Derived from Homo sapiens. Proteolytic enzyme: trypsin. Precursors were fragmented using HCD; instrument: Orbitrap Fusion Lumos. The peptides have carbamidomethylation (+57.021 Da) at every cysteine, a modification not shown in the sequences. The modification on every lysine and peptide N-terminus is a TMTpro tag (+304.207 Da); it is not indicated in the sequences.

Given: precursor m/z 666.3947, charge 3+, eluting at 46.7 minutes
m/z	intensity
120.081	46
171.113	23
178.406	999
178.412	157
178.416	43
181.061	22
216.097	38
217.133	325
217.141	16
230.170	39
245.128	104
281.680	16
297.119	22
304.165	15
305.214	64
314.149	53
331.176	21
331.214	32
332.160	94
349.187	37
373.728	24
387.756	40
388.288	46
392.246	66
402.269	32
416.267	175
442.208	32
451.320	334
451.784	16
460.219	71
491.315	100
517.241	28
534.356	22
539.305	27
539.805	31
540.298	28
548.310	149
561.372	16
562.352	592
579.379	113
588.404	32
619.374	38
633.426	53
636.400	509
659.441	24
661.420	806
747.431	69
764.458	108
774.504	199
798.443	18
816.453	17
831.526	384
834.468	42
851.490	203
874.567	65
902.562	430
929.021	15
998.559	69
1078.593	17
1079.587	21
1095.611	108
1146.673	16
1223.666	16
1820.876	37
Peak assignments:
  120.081 immonium F
  171.113 int. VA
  216.097 int. SQ
  217.133 int. PF-CO
  245.128 int. PF
  281.680 y2-NH3^2
  305.214 whole tag
  314.149 int. PFS-H2O
  332.160 int. PFS
  392.246 b1
  451.320 y1
  460.219 int. PFSQ
  491.315 b2
  517.241 int. PFSQG
  534.356 a3
  539.305 y7-H2O^2
  539.805 y7-H2O^2 iso1
  548.310 y7^2
  561.372 y2-H2O
  562.352 b3
  579.379 y2
  619.374 y3-NH3
  633.426 a4
  636.400 y3
  661.420 b4
  747.431 y4-NH3
  764.458 y4
  774.504 b5
  831.526 b6
  834.468 y5-NH3
  851.490 y5
  874.567 a7
  902.562 b7
  998.559 y6
  1078.593 y7-NH3
  1079.587 y7-NH3 iso1
  1095.611 y7
  1223.666 y9
What it could be:
1) SVAVIGAPFSQGQK - secure, 99%
Mass error: +1.0 ppm | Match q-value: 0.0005 | Measured neutral mass: 1996.162 Da | Specificity: one end was not made by the enzyme